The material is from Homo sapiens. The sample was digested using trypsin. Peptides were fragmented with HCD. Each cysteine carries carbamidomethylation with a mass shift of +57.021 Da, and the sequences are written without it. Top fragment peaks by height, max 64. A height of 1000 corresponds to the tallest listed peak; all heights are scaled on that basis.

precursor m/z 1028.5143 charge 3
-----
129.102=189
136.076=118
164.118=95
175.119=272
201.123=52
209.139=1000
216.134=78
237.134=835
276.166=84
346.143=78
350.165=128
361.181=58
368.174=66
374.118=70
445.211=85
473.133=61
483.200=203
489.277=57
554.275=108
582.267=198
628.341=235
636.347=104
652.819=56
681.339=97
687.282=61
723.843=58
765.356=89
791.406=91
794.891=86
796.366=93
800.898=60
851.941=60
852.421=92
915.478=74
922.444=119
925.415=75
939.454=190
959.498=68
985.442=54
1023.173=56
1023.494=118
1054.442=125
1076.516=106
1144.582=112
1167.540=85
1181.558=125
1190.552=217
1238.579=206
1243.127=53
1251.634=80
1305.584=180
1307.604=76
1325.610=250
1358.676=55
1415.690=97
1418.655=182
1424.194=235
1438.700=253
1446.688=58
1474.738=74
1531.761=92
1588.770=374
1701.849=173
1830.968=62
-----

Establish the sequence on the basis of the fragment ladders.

At charge 3+, a precursor m/z of 1028.5143 gives a neutral mass of 3082.521 Da.

y ladder, starting at 19.018 for water plus a proton, read from the C-terminus:
y1 175.119: +156.101 = R
y2 276.166: +101.047 = T
y4 489.277: +213.111 = a gap, perhaps G + R, or N + V
y5 636.347: +147.070 = F
y7 852.421: +216.074 = a gap, perhaps D + T, or E + S
y8 939.454: +87.033 = S
y9 1076.516: +137.062 = H
y10 1190.552: +114.036 = N
y11 1305.584: +115.032 = D
y12 1418.655: +113.071 = L/I
y14 1588.770: +170.115 = a gap, perhaps A + V, or G + L/I
y15 1701.849: +113.079 = L/I
Remainder from the last y ion to MH+: 1381.68 = a stretch that the mass alone does not identify

From the N-terminus, the b series, with one proton (1.007) as its origin:
b2 237.134: +236.127 = a gap, perhaps H + V
b3 368.174: +131.040 = M
b4 483.200: +115.026 = D
b5 582.267: +99.067 = V
b6 681.339: +99.072 = V
b7 796.366: +115.027 = D
b8 925.415: +129.049 = E
b9 1054.442: +129.027 = E
b10 1167.540: +113.098 = L/I

The complement of y 1701.849 lies 215.15 from b 1167.540: a gap, perhaps K + S

From these steps alone: (236.127 Da)MDVVDEEL(215.15 Da)L(170.115 Da)LDNHS(216.074 Da)F(213.111 Da)TR. L = Leu or Ile.

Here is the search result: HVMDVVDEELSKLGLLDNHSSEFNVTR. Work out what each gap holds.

Gap 236.127 -> HV (236.127)
Gap 215.15 -> SK (215.127)
Gap 170.115 -> GL (170.106)
Gap 216.074 -> SE (216.075)
Gap 213.111 -> NV (213.111)
The peptide's calculated mass is 3082.503 Da.

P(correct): 0.90
Interpreted peaks: 175.119 (y1 +R) | 276.166 (y2 +T) | 489.277 (y4 +NV) | 636.347 (y5 +F) | 852.421 (y7 +SE) | 939.454 (y8 +S) | 1076.516 (y9 +H) | 1190.552 (y10 +N) | 1305.584 (y11 +D) | 1418.655 (y12 +L) | 1531.761 (y13 +L) | 1588.770 (y14 +G) | 794.891 (y14^2) | 1701.849 (y15 +L) | 915.478 (y16^2 +K) | 1144.582 (y20^2) | 1251.634 (y22^2 +VD) | 1358.676 (y24^2 +DV) | 1424.194 (y25^2 +M) | 237.134 (b2 +HV) | 368.174 (b3 +M) | 483.200 (b4 +D) | 582.267 (b5 +V) | 681.339 (b6 +V) | 796.366 (b7 +D) | 925.415 (b8 +E) | 1054.442 (b9 +E) | 1167.540 (b10 +L) | 1243.127 (y22-NH3^2) | 1415.690 (y25-NH3^2) | 350.165 (b3-H2O) | 1446.688 (b26-NH3^2) | 209.139 (a2) | 554.275 (a5) | 201.123 (internal LS) | 216.134 (internal SK) | 346.143 (internal VMD) | 374.118 (internal DEE) | 445.211 (internal VMDV)